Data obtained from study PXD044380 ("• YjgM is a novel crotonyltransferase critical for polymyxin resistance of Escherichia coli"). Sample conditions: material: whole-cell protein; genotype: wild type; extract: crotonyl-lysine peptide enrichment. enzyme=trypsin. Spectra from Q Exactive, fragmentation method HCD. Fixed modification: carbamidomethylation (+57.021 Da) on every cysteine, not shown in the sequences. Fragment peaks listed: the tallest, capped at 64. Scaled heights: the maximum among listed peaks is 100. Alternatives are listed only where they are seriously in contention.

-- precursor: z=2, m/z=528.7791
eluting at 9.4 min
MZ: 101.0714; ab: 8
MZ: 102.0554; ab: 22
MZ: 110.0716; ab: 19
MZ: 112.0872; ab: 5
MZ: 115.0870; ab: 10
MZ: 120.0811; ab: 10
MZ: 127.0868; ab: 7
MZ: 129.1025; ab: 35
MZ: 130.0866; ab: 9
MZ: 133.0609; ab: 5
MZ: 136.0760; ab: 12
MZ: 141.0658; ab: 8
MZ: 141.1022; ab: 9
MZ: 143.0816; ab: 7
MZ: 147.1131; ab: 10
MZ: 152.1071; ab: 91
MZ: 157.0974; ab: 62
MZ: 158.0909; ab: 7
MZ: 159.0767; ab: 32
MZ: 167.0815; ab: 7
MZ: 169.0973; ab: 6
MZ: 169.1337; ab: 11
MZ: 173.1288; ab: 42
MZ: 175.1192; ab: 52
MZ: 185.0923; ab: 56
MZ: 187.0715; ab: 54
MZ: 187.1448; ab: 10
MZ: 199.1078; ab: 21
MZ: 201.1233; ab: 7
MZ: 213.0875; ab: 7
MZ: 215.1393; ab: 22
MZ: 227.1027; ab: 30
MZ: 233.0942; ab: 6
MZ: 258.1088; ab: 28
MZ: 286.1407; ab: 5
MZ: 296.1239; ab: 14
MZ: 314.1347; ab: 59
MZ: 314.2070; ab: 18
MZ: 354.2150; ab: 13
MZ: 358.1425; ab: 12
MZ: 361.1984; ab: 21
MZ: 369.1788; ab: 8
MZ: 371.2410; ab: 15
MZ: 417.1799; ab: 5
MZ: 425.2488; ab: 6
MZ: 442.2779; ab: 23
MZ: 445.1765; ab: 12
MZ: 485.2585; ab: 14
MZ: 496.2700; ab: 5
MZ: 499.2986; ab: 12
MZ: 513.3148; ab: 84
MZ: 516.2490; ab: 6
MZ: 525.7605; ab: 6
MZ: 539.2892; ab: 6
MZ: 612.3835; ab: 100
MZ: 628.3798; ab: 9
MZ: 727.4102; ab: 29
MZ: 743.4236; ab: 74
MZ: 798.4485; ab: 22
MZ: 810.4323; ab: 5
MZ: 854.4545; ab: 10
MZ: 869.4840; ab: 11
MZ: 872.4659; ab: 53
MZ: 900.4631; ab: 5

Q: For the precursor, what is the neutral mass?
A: M = (m/z − 1.00728) × 2 = 1055.544 Da.

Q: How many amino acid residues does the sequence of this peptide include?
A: Number of residues: 9.

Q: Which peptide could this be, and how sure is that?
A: SPEMVAAK(cr)R (prob. 0.90)

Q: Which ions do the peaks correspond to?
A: 175.12 is y1, 371.24 is y2, 442.28 is y3, 513.31 is y4, 612.38 is y5, 743.42 is y6, 872.47 is y7, 485.26 is y8(2+), 185.09 is b2, 314.13 is b3, 445.18 is b4, 158.09 is y1-NH3, 354.22 is y2-NH3, 425.25 is y3-NH3, 854.45 is y7-H2O, 167.08 is b2-H2O, 296.12 is b3-H2O, 157.10 is a2, 286.14 is a3, 417.18 is a4, 115.09 is internal AA-CO, 143.08 is internal AA, 199.11 is internal PE-CO, 227.10 is internal PE, 358.14 is internal PEM, 102.06 is immonium E, 112.09 is immonium R-NH3

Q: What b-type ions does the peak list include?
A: b2, b3 and b4.

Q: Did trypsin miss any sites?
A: The peptide contains none.